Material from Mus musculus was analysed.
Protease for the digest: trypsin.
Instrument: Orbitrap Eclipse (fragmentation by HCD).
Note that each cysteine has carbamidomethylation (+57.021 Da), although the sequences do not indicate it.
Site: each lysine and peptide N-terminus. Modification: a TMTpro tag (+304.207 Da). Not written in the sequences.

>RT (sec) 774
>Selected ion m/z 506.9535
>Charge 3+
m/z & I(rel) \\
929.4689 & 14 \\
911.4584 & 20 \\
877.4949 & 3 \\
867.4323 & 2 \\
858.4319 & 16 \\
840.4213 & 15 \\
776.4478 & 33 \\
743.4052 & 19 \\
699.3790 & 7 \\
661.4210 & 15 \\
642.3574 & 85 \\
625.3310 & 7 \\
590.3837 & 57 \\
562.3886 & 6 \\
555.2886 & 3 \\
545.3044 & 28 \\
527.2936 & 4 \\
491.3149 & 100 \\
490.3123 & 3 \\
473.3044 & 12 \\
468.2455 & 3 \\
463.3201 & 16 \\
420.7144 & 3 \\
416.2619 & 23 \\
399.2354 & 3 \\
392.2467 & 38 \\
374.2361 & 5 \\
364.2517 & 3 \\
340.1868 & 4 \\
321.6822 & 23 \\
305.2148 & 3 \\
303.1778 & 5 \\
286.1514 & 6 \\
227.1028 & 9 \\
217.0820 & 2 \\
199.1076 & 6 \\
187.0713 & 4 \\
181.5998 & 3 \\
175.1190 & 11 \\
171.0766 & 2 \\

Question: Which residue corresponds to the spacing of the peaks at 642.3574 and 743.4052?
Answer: The observed gap, 101.0478, agrees with the residue mass of threonine (T), 101.0477.

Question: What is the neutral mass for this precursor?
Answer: Neutral mass = 3 × (m/z − 1.00728) = 1517.839 Da.

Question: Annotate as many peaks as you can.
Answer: 175.1190 = y1, 303.1778 = y2, 416.2619 = y3, 545.3044 = y4, 642.3574 = y5, 321.6822 = y5^2+, 743.4052 = y6, 858.4319 = y7, 929.4689 = y8, 392.2467 = b1, 491.3149 = b2, 590.3837 = b3, 661.4210 = b4, 776.4478 = b5, 877.4949 = b6, 286.1514 = y2-NH3, 399.2354 = y3-NH3, 527.2936 = y4-H2O, 625.3310 = y5-NH3, 840.4213 = y7-H2O, 420.7144 = y7-H2O^2+, 911.4584 = y8-H2O, 473.3044 = b2-H2O, 364.2517 = a1, 463.3201 = a2, 562.3886 = a3, 187.0713 = internal-AD, 199.1076 = internal-TP, 217.0820 = internal-DT, 227.1028 = internal-PE, 340.1868 = internal-PEL, 468.2455 = internal-PELQ, 305.2148 = intact tag

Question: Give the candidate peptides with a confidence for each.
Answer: SVVADTPELQR 99%

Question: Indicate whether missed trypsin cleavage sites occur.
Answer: No missed sites.

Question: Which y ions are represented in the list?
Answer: y1, y2, y3, y4, y5, y6, y7 and y8.

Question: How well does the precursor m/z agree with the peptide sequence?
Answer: With a calculated m/z of 506.9531, the error comes to +0.8 ppm.